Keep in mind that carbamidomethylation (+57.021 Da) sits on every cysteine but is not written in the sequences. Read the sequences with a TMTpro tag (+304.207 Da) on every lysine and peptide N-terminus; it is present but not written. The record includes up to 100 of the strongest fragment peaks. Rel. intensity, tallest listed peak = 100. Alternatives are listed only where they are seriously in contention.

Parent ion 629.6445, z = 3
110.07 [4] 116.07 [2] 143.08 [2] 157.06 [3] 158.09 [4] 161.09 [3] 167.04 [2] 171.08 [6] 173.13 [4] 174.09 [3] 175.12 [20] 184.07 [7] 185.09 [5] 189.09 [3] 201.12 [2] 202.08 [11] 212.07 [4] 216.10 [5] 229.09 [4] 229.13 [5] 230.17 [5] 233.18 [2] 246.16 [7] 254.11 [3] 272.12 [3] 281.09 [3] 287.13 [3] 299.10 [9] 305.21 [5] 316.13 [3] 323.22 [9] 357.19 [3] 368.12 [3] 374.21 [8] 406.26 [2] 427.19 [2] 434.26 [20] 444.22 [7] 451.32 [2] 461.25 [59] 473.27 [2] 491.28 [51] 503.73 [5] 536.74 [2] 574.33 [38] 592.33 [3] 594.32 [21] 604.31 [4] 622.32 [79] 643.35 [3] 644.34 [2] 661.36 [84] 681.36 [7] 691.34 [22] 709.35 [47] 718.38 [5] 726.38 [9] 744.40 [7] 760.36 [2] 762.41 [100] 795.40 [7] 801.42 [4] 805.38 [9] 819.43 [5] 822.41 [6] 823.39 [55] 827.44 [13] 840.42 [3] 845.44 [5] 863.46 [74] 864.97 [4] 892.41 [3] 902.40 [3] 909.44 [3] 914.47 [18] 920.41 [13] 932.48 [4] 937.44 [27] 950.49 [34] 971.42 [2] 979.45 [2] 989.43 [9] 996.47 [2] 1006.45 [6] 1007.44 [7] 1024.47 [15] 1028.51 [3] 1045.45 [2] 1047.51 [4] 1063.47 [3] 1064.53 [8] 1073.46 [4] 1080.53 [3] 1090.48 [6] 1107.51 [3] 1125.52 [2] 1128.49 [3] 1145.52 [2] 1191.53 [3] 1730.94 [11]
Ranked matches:
#1 EGMSNNSTTSISQAR, very strong
Modified residues: only the fixed ones; Error: -0.4 ppm; Bond coverage: 14 of 14; Source protein: Guanine nucleotide-binding protein subunit gamma (Gng4, A0A8I6AF64); Residues: 142-156
Fragment assignments: 175.12 y1+, 246.16 y2+, 374.21 y3+, 461.25 y4+, 574.33 y5+, 661.36 y6+, 762.41 y7+, 863.46 y8+, 950.49 y9+, 1064.53 y10+, 434.26 b1+, 491.28 b2+, 622.32 b3+, 709.35 b4+, 823.39 b5+, 937.44 b6+, 1024.47 b7+, 1125.52 b8+, 158.09 y1-NH3+, 229.13 y2-NH3+, 357.19 y3-NH3+, 444.22 y4-NH3+, 643.35 y6-H2O+, 644.34 y6-NH3+, 744.40 y7-H2O+, 845.44 y8-H2O+, 932.48 y9-H2O+, 1047.51 y10-NH3+, 473.27 b2-H2O+, 604.31 b3-H2O+, 691.34 b4-H2O+, 805.38 b5-H2O+, 920.41 b6-NH3+, 1006.45 b7-H2O+, 1007.44 b7-NH3+, 1107.51 b8-H2O+, 406.26 a1+, 594.32 a3+, 681.36 a4+, 795.40 a5+, 909.44 a6+, 996.47 a7+, 161.09 internal ST-CO, 171.08 internal ST-H2O, 173.13 internal SI-CO, 174.09 internal SN-CO, 184.07 internal SN-H2O, 189.09 internal ST, 201.12 internal SI, 202.08 internal SN, 216.10 internal SQ, 229.09 internal NN, 287.13 internal SQA, 316.13 internal SNN, 305.21 whole tag

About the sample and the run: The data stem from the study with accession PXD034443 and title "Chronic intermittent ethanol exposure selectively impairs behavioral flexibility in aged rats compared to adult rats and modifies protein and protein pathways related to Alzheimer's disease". Material from Rattus norvegicus was analysed. Sample details: material: hippocampus; time: aged (70 weeks old at start); tmt mix: ethanol gavage and water gavage rats; fraction: 15. The peptides result from digestion with trypsin. The instrument was Q Exactive HF.